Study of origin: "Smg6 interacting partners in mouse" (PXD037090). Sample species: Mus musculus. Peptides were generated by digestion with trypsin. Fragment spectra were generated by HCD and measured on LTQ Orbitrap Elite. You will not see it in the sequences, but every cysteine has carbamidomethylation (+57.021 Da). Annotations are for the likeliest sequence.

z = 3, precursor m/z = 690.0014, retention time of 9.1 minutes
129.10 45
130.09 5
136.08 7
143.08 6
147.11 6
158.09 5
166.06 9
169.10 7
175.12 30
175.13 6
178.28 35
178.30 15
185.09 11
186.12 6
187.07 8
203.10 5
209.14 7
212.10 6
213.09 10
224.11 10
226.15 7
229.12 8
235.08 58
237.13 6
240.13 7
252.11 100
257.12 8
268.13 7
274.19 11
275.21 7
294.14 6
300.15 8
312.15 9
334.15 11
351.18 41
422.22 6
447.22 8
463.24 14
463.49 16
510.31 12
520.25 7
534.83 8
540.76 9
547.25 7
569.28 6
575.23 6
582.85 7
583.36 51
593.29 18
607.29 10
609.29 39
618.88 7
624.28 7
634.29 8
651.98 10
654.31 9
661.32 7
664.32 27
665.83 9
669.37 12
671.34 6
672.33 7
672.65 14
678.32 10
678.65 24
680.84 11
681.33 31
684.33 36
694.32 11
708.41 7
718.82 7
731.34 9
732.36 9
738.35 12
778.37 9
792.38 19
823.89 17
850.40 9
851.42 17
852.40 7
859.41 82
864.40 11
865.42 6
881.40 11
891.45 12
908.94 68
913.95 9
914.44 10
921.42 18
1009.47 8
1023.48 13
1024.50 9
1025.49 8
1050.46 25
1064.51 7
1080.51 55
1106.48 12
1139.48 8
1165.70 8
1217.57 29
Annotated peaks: {"252.11": "b2", "859.41": "y17(2+)", "908.94": "y18(2+)", "235.08": "b2-17", "1080.51": "y11", "351.18": "b3", "609.29": "y12(2+)", "175.12": "y1", "1217.57": "y12", "851.42": "b8", "823.89": "y16(2+)", "334.15": "b3-17", "694.32": "y6", "607.29": "b6", "651.98": "y19(3+)", "224.11": "a2", "850.40": "y17-18(2+)", "665.83": "y13(2+)", "540.76": "y11(2+)", "257.12": "internal AGQ", "547.25": "y5", "209.14": "internal HV-28", "422.22": "b4", "237.13": "internal HV", "158.09": "y1-17"}
Likeliest peptide: NHVAGQMLHGGGSKFNSGNR [0.99]
Modifications: none
Molecular formula: C85H134N32O27S
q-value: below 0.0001
Protein: Carnitine O-acetyltransferase (Crat, P47934)
Protein's organism: Mus musculus
Observed mass: 2066.982 Da
Order not fixed by the main ion series: G5-Q6, G10-K14, N16-N19